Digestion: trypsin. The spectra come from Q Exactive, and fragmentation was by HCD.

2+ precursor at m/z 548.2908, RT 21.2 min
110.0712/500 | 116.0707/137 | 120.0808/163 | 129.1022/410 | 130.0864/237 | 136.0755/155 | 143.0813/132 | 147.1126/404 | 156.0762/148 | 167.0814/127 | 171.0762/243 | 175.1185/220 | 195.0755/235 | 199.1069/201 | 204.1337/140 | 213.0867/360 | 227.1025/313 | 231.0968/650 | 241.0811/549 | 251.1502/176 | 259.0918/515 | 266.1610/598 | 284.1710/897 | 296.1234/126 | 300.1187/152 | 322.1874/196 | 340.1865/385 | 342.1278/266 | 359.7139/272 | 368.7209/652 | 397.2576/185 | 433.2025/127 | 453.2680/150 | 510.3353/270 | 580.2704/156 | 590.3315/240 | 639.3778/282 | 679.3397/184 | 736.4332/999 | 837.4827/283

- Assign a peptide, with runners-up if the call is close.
  1. EETPELIHK (prob. 0.99)

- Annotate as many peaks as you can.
  - 147.1126: y1
- 284.1710: y2
- 397.2576: y3
- 510.3353: y4
- 639.3778: y5
- 736.4332: y6
- 368.7209: y6^2+
- 837.4827: y7
- 259.0918: b2
- 129.1022: y1-18
- 130.0864: y1-17
- 266.1610: y2-18
- 359.7139: y6-18^2+
- 241.0811: b2-18
- 342.1278: b3-18
- 231.0968: a2
- 199.1069: int TP
- 227.1025: int PE
- 251.1502: int IH
- 340.1865: int PEL
- 453.2680: int PELI
- 590.3315: int PELIH
- 110.0712: imm H

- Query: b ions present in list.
  b2.

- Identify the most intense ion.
  Identity of m/z 736.4332: y6 - the last 6 residues (PELIHK), charge 1+.

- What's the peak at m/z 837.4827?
  The peak at m/z 837.4827 is the ion y7, which here means the last 7 residues (TPELIHK), charge 1+.

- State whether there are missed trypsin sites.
  None.